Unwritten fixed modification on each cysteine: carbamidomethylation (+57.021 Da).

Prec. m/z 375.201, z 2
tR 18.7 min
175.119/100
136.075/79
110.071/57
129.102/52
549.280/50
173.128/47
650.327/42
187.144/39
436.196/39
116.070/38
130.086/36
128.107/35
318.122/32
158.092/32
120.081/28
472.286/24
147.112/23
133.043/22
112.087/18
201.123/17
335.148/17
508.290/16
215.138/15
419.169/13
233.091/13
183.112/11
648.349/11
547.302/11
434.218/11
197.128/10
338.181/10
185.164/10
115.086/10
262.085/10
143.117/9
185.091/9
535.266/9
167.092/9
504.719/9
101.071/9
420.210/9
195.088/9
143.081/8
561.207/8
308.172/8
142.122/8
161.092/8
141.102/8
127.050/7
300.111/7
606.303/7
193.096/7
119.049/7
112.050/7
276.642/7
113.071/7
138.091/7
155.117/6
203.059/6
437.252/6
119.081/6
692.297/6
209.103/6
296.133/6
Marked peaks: immonium R-17 at 112.087; y1-17 at 158.092; a2 at 173.128; y1 at 175.119; b2-18 at 183.112; b2 at 201.123; y5 at 549.280; y6 at 648.349
Potential peptides:
* TVTAAMR	weak, 60%
* anything else	weak, 40%
Observed mass: 748.387 Da

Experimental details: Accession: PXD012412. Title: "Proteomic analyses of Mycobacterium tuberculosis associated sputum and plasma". The study covers Mycobacterium tuberculosis and Homo sapiens. Conditions of this sample: extract: FASP tryptic digest. The proteins underwent trypsin digestion. Measured on Q Exactive (HCD).